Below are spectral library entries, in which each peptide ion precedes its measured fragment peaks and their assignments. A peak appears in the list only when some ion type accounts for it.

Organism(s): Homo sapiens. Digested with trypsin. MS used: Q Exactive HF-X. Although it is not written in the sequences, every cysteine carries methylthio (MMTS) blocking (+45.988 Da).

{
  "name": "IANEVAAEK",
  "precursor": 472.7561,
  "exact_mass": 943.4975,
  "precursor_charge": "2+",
  "moz": [102.055,129.102,130.086,147.113,157.133,185.129,242.149,258.144,272.126,276.157,315.131,329.183,343.162,347.193,414.200,418.228,517.297,743.350,760.382,831.417],
  "intensity": [267,982,624,1000,742,295,172,525,137,130,237,135,238,287,183,559,243,130,248,309],
  "label": ["imm. E","y1-H2O","y1-NH3","y1","a2","b2","int(VAA)","y2-H2O","int(AAE)","y2","int(ANE)","y3-H2O","int(NEV)","y3","int(ANEV)","y4","y5","y7-NH3","y7","y8"]
}
Assignment confidence: 0.99

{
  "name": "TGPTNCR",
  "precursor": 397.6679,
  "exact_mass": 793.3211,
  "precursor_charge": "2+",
  "moz": [112.087,131.081,158.092,159.077,175.119,307.089,324.116,421.135,438.157,521.198,522.181,539.207,636.255,693.285],
  "intensity": [147,359,428,222,747,218,147,121,286,63,74,1000,134,75],
  "label": ["imm. R-NH3","a2","y1-NH3","b2","y1","y2-NH3","y2","y3-NH3","y3","y4-H2O","y4-NH3","y4","y5","y6"]
}
Assignment confidence: 0.99

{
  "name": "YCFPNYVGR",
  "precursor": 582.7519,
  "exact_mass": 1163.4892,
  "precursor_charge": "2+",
  "moz": [120.081,136.076,285.073,313.067,353.185,426.722,608.312,705.366,852.437,1001.419],
  "intensity": [430,465,500,293,292,88,79,1000,390,125],
  "label": ["imm. F","imm. Y","a2","b2","y6²⁺","y7²⁺","y5","y6","y7","y8"]
}
Assignment confidence: 0.99